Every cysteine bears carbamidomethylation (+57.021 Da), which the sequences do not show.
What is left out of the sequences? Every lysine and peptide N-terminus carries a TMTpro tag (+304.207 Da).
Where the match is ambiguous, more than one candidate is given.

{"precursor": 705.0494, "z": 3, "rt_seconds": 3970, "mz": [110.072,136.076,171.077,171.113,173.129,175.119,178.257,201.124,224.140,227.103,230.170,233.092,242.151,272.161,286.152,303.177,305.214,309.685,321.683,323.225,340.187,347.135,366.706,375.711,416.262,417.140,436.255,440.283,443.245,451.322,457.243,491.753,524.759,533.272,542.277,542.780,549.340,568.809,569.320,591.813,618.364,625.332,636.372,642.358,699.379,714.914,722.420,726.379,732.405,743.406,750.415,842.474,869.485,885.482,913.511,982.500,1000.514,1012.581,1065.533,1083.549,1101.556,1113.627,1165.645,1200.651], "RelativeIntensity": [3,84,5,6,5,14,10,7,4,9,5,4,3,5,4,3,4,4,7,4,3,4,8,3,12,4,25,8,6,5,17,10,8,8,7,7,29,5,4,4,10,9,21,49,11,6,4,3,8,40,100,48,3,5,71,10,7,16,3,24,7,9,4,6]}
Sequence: MLSNYSTVAVTPEIQR
Assignment confidence: secure, 99%
PTMs: only the fixed ones
Formula: C86[13C]7H154N22[15N]2O29S
Calculated mass: 2112.1210 Da
Share of listed intensity explained: 80%
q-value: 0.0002
From protein: Nebulette (Nebl, B7ZCI2)
Location: 567-582
Organism: Mus musculus
Observed mass: 2112.126 Da
Peak labels: imm(Y) at 136.076, internal VA at 171.113, internal LS-CO at 173.129, y1 at 175.119, internal LS at 201.124, internal PE at 227.103, internal IQ at 242.151, internal TVA at 272.161, y2-NH3 at 286.152, y2 at 303.177, cleaved tag at 305.214, y5 2+ at 321.683, internal PEI at 340.187, y3 at 416.262, b1 at 436.255, b2 at 549.340, b3-H2O at 618.364, y5-NH3 at 625.332, b3 at 636.372, y5 at 642.358, precursor-NH3 3+ at 699.379, a4 at 722.420, y6-NH3 at 726.379, b4-H2O at 732.405, y6 at 743.406, b4 at 750.415, y7 at 842.474, y8 at 913.511, b6-H2O at 982.500, b6 at 1000.514, y9 at 1012.581, b7-H2O at 1083.549, b7 at 1101.556, y10 at 1113.627, y11 at 1200.651

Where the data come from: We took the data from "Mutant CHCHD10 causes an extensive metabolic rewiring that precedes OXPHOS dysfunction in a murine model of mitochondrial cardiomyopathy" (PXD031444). The sample was sourced from Mus musculus. Protein digestion was performed with trypsin. Instrument used: Orbitrap Fusion Lumos. Fragmentation used: HCD.